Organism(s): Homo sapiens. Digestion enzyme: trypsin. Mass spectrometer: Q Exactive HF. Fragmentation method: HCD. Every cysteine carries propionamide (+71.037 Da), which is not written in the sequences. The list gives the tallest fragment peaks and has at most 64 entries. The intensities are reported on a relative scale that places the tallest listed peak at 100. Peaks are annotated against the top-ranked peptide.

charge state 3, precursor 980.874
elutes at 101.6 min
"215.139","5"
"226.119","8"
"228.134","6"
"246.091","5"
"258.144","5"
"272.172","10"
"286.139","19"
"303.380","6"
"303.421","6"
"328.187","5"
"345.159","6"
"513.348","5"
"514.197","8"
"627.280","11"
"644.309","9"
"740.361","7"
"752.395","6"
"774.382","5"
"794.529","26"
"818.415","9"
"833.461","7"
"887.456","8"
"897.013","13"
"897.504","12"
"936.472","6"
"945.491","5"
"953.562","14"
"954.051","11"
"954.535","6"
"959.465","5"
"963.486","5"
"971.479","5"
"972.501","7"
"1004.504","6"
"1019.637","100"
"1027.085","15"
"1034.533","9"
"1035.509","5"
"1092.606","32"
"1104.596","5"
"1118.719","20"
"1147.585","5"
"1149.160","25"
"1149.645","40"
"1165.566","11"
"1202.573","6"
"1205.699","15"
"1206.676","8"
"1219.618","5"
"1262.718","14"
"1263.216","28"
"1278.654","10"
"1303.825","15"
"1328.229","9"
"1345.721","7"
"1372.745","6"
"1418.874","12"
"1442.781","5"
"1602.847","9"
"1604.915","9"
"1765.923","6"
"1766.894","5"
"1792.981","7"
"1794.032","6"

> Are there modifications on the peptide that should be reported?
Negative.

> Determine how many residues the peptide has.
26 residues in total.

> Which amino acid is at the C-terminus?
Arginine, symbol R.

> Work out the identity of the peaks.
ion	m/z
PQ internal	226.119
NL internal	228.134
MN internal	246.091
a(3)	258.144
y(2)	272.172
b(3)	286.139
VMN internal	345.159
y(4)	513.348
b(5)-NH3	514.197
b(6)-NH3	627.280
b(6)	644.309
b(7)-NH3	740.361
y(7)	794.529
y(16)++	897.013
y(17)++	953.562
y(9)	1019.637
y(18)++	1027.085
b(9)	1035.509
y(19)++	1092.606
y(10)	1118.719
y(20)++	1149.160
y(21)++	1205.699
y(22)++	1262.718
y(22)++ isotope	1263.216
y(12)	1303.825
y(23)++	1328.229
y(13)	1418.874
y(14)	1604.915
y(16)	1792.981

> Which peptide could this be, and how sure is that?
GEVMNLLMFLSTWDGKVPQPAILKPR, high, 99%